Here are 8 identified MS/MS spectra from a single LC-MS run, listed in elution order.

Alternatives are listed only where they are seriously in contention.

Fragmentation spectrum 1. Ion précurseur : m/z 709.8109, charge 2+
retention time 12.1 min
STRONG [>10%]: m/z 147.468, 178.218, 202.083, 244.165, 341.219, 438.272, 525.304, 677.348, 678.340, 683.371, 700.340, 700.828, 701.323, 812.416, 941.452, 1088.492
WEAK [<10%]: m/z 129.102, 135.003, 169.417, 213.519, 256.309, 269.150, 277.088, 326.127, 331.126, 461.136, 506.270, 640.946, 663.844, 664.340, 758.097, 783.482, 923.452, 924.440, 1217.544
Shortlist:
1. SNEM[Oxidation]EESASPPPK (99%)
Ion assignments: 129.102 is y1-H2O | 202.083 is b2 | 244.165 is y2 | 277.088 is internal-EM[Oxidation] | 331.126 is b3 | 341.219 is y3 | 438.272 is y4 | 461.136 is b4-NH3 | 525.304 is y5 | 683.371 is y7 | 812.416 is y8 | 923.452 is y9-H2O | 924.440 is y9-NH3 | 941.452 is y9 | 1088.492 is y10 | 1217.544 is y11

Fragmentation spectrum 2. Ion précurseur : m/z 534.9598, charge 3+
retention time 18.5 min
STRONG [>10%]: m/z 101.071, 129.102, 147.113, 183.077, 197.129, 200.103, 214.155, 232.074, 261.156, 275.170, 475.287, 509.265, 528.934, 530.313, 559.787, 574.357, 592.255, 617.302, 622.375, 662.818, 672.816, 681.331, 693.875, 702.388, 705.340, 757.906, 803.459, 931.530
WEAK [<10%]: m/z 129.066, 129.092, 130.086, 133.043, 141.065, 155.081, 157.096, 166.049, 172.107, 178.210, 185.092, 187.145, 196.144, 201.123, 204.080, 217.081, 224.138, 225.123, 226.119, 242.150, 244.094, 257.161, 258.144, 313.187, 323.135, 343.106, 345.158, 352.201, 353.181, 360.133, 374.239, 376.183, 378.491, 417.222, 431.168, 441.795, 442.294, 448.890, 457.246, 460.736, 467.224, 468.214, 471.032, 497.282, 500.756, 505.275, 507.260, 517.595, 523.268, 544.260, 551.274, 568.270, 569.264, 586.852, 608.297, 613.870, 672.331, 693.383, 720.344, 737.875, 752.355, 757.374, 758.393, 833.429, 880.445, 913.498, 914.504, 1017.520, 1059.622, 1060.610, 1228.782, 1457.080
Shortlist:
1. AQC[Carbamidomethyl]AIKQTQVTVQK (99%)
Ion assignments: 101.071 is Imm-Q | 129.102 is y1-H2O | 130.086 is y1-NH3 | 133.043 is Imm-C(cam) | 147.113 is y1 | 172.107 is a2 | 183.077 is b2-NH3 | 200.103 is b2 | 201.123 is internal-VT | 204.080 is internal-C[Carbamidomethyl]A-CO | 232.074 is internal-C[Carbamidomethyl]A | 257.161 is y2-H2O | 258.144 is y2-NH3 | 275.170 is y2 | 343.106 is b3-NH3 | 345.158 is internal-C[Carbamidomethyl]AI | 360.133 is b3 | 374.239 is y3 | 431.168 is b4 | 457.246 is internal-QTQV | 475.287 is y4 | 530.313 is y9 2+ | 544.260 is b5 | 574.357 is y5 | 586.852 is y10 2+ | 613.870 is y11-NH3 2+ | 622.375 is y11 2+ | 693.383 is y12-H2O 2+ | 693.875 is y12-NH3 2+ | 757.906 is y13-NH3 2+ | 803.459 is y7 | 913.498 is y8-H2O | 914.504 is y8-NH3 | 931.530 is y8 | 1059.622 is y9 | 1060.610 is y9 isotope
Probably mixed in: QLQDTPSKISEDNK/3 at m/z 534.94, with 242.150 is b2 | 261.156 is y2 | 376.183 is y3 | 592.255 is y5 | 705.340 is y6 | 833.429 is y7 | 1017.520 is y9

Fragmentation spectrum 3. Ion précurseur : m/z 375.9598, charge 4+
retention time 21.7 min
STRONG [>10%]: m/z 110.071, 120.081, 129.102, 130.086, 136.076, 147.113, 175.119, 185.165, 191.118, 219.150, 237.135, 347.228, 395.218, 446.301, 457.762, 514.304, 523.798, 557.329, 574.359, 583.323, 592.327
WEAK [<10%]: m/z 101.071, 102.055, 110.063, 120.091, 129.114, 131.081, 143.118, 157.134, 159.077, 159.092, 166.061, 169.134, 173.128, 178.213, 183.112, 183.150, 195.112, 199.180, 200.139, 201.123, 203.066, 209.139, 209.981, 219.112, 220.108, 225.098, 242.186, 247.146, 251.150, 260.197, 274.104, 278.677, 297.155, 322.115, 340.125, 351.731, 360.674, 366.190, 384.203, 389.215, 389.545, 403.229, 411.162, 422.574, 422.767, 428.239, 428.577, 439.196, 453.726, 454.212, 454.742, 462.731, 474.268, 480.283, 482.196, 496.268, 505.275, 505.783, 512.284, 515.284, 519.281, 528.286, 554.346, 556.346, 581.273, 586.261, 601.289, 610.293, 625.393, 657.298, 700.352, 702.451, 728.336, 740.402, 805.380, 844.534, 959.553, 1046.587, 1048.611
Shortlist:
1. AFVHSDAAKQVSIK (99%)
Ion assignments: 101.071 is Imm-Q | 110.071 is Imm-H | 120.081 is Imm-F | 129.102 is y1-H2O | 130.086 is y1-NH3 | 147.113 is y1 | 173.128 is internal-SI-CO | 183.112 is internal-SI-H2O | 191.118 is a2 | 200.139 is internal-AK | 201.123 is internal-SI | 203.066 is internal-SD | 209.139 is internal-VH-CO | 219.112 is b2 | 219.150 is internal-FV-CO | 225.098 is internal-HS | 237.135 is internal-VH | 242.186 is y2-H2O | 247.146 is internal-FV | 260.197 is y2 | 274.104 is internal-SDA | 278.677 is y5-H2O 2+ | 322.115 is internal-HSD-H2O | 340.125 is internal-HSD | 347.228 is y3 | 351.731 is y6 2+ | 384.203 is internal-FVH | 395.218 is y11 3+ | 411.162 is internal-HSDA | 422.767 is y8 2+ | 428.239 is y12 3+ | 439.196 is internal-VHSD | 446.301 is y4 | 480.283 is y9 2+ | 515.284 is y10-NH3 2+ | 523.798 is y10 2+ | 556.346 is y5-H2O | 557.329 is y5-NH3 | 574.359 is y5 | 583.323 is y11-H2O 2+ | 592.327 is y11 2+ | 657.298 is b6 | 700.352 is a7 | 702.451 is y6 | 728.336 is b7 | 844.534 is y8 | 959.553 is y9 | 1046.587 is y10

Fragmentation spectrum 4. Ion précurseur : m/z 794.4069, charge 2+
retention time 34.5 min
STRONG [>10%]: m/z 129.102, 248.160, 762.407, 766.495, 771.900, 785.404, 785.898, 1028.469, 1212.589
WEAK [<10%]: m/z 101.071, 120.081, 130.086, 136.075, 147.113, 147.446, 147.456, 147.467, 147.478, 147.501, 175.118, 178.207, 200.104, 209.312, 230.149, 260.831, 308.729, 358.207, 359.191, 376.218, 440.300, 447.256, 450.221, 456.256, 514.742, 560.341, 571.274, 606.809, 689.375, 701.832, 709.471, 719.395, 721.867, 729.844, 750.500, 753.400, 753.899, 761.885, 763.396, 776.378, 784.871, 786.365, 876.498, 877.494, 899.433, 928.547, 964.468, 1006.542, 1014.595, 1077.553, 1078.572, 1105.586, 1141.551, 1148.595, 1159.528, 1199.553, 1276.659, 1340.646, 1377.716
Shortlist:
1. [Gln->pyro-Glu]-QLREM[Oxidation]ELELAQTK (99%)
Ion assignments: 101.071 is Imm-Q | 129.102 is y1-H2O | 130.086 is y1-NH3 | 147.113 is y1 | 230.149 is y2-H2O | 248.160 is y2 | 358.207 is y3-H2O | 359.191 is y3-NH3 | 376.218 is y3 | 447.256 is y4 | 450.221 is b7 2+ | 514.742 is b8 2+ | 560.341 is y5 | 571.274 is b9 2+ | 606.809 is b10 2+ | 689.375 is y6 | 762.407 is precursor-CH4SO 2+ | 785.404 is precursor-H2O 2+ | 785.898 is precursor-NH3 2+ | 899.433 is b7 | 964.468 is b8-CH4SO | 1028.469 is b8 | 1077.553 is b9-CH4SO | 1078.572 is b9-CH4SO isotope | 1141.551 is b9 | 1148.595 is b10-CH4SO | 1212.589 is b10 | 1276.659 is b11-CH4SO | 1340.646 is b11 | 1377.716 is b12-CH4SO

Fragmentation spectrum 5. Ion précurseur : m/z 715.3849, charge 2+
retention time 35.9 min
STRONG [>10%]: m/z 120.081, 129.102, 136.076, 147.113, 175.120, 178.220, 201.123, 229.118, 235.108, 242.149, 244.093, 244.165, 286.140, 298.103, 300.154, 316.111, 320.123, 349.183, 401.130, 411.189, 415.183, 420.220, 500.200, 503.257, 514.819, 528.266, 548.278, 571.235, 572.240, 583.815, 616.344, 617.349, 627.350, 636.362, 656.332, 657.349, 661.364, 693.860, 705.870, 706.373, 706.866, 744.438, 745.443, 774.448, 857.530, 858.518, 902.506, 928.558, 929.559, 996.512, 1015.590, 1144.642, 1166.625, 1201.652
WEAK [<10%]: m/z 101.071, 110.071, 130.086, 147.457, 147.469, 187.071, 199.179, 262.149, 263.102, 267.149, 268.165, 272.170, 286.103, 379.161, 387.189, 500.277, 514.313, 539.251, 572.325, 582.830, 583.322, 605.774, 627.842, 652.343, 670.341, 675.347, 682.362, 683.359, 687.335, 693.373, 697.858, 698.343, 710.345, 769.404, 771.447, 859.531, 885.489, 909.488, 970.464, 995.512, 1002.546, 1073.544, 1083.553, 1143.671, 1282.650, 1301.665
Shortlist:
1. VEGELQLIQASSR (99%)
Ion assignments: 101.071 is Imm-Q | 175.120 is y1 | 187.071 is internal-EG | 201.123 is a2 | 229.118 is b2 | 242.149 is internal-LQ | 262.149 is y2 | 286.140 is b3 | 298.103 is internal-EGE-H2O | 300.154 is internal-GEL | 316.111 is internal-EGE | 349.183 is y3 | 387.189 is a4 | 415.183 is b4 | 420.220 is y4 | 500.277 is a5 | 528.266 is b5 | 548.278 is y5 | 656.332 is b6 | 661.364 is y6 | 706.373 is precursor-H2O 2+ | 706.866 is precursor-NH3 2+ | 769.404 is b7 | 774.448 is y7 | 885.489 is y8-NH3 | 902.506 is y8 | 1015.590 is y9 | 1144.642 is y10 | 1201.652 is y11

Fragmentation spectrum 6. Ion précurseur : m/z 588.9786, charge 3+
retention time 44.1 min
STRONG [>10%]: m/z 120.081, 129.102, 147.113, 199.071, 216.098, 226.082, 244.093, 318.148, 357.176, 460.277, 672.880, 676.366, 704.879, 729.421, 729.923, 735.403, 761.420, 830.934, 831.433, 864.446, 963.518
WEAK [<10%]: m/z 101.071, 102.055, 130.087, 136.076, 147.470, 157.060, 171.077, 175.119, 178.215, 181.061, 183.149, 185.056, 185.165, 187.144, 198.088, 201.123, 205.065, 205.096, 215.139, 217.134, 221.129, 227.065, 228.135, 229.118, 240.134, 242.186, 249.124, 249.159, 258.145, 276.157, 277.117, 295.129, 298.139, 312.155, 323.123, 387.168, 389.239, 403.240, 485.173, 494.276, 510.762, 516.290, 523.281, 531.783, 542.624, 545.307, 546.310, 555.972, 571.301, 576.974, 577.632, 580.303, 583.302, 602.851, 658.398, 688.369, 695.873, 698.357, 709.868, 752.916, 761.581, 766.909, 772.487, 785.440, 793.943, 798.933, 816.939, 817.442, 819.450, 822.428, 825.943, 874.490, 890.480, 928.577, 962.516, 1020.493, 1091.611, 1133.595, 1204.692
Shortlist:
1. NEIGM[Oxidation]LKVEFQALEK (99%)
Ion assignments: 101.071 is Imm-Q | 102.055 is Imm-E | 120.081 is Imm-F | 129.102 is y1-H2O | 130.087 is y1-NH3 | 147.113 is y1 | 201.123 is internal-VE-CO | 205.065 is internal-GM[Oxidation] | 216.098 is a2 | 226.082 is b2-H2O | 227.065 is b2-NH3 | 229.118 is internal-VE | 242.186 is internal-LK | 244.093 is b2 | 249.124 is internal-EF-CO | 258.145 is y2-H2O | 276.157 is y2 | 277.117 is internal-EF | 318.148 is internal-IGM[Oxidation] | 357.176 is b3 | 389.239 is y3 | 460.277 is y4 | 546.310 is y9 2+ | 583.302 is precursor-NH3 3+ | 602.851 is y10 2+ | 672.880 is y12-CH4SO 2+ | 676.366 is y11 2+ | 695.873 is y12-H2O 2+ | 704.879 is y12 2+ | 729.421 is y13-CH4SO 2+ | 729.923 is y13-CH4SO 2+ isotope | 735.403 is y6 | 761.420 is y13 2+ | 793.943 is y14-CH4SO 2+ | 816.939 is y14-H2O 2+ | 817.442 is y14-H2O 2+ isotope | 825.943 is y14 2+ | 864.446 is y7 | 963.518 is y8 | 1091.611 is y9 | 1204.692 is y10

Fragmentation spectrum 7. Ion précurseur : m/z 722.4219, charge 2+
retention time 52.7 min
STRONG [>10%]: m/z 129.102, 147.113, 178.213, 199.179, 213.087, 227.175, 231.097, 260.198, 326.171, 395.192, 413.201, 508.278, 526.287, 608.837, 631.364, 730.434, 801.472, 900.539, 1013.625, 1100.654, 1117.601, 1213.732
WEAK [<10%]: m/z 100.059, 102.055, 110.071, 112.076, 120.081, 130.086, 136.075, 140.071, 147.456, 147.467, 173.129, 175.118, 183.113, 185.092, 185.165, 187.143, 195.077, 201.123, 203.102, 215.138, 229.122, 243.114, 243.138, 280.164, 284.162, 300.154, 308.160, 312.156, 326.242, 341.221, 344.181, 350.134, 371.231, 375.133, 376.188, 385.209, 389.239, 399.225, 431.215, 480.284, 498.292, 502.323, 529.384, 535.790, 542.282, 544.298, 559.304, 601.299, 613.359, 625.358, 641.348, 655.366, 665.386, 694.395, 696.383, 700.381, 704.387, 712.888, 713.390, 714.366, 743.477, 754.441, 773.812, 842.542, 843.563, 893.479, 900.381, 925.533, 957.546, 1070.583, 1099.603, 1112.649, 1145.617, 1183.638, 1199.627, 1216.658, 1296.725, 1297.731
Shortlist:
1. ETLSIVAVELELK (99%)
Ion assignments: 102.055 is a1 | 129.102 is y1-H2O | 130.086 is y1-NH3 | 147.113 is y1 | 173.129 is internal-LS-CO | 183.113 is internal-LS-H2O | 187.143 is internal-TL-CO | 201.123 is internal-LS | 203.102 is a2 | 213.087 is b2-H2O | 215.138 is internal-TL | 229.122 is internal-VE | 231.097 is b2 | 243.138 is internal-EL | 260.198 is y2 | 300.154 is internal-AVE | 326.171 is b3-H2O | 344.181 is b3 | 371.231 is y3-H2O | 389.239 is y3 | 399.225 is internal-VAVE | 413.201 is b4-H2O | 431.215 is b4 | 502.323 is y4 | 526.287 is b5-H2O | 544.298 is b5 | 613.359 is y5-H2O | 625.358 is b6-H2O | 631.364 is y5 | 730.434 is y6 | 801.472 is y7 | 900.539 is y8 | 1013.625 is y9 | 1100.654 is y10 | 1213.732 is y11 | 1297.731 is b12

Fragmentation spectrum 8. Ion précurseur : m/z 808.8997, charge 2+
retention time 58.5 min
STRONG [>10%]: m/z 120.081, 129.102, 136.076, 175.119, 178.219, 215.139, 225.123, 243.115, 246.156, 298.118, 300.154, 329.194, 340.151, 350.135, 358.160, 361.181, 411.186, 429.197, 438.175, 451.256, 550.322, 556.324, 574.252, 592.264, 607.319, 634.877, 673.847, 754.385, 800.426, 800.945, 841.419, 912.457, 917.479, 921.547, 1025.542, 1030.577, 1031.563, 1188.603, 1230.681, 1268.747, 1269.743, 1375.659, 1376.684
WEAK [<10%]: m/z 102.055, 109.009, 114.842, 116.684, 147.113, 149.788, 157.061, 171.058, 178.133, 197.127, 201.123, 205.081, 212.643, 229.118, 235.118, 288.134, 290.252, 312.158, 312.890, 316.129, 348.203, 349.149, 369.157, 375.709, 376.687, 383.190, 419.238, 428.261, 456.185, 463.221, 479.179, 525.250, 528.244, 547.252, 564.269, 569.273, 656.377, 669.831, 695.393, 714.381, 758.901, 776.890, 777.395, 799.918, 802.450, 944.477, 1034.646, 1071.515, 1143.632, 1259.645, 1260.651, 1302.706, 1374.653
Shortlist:
1. ELDAYLASFFVDAR (99%)
Ion assignments: 102.055 is a1 | 120.081 is Imm-F | 136.076 is Imm-Y | 175.119 is y1 | 201.123 is internal-LD-CO | 215.139 is a2 | 225.123 is b2-H2O | 229.118 is internal-LD | 246.156 is y2 | 300.154 is internal-LDA | 340.151 is b3-H2O | 350.135 is internal-DAY | 358.160 is b3 | 361.181 is y3 | 411.186 is b4-H2O | 429.197 is b4 | 463.221 is internal-LDAY | 564.269 is a5 | 574.252 is b5-H2O | 592.264 is b5 | 607.319 is y5 | 754.385 is y6 | 841.419 is y7 | 912.457 is y8 | 1025.542 is y9 | 1188.603 is y10 | 1259.645 is y11 | 1260.651 is y11 isotope
Probably mixed in: EWASLLDFVQVPGR/2 at m/z 808.93, with 316.129 is b2 | 329.194 is y3 | 428.261 is y4 | 556.324 is y5 | 802.450 is y7 | 917.479 is y8 | 1030.577 is y9 | 1230.681 is y11

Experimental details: Experimental condition: run type: standard; material: synthetic tryptic peptide pool. The fragmentation method was HCD, and the measurements were made on Orbitrap Fusion ETD. The peptides are synthetic standards.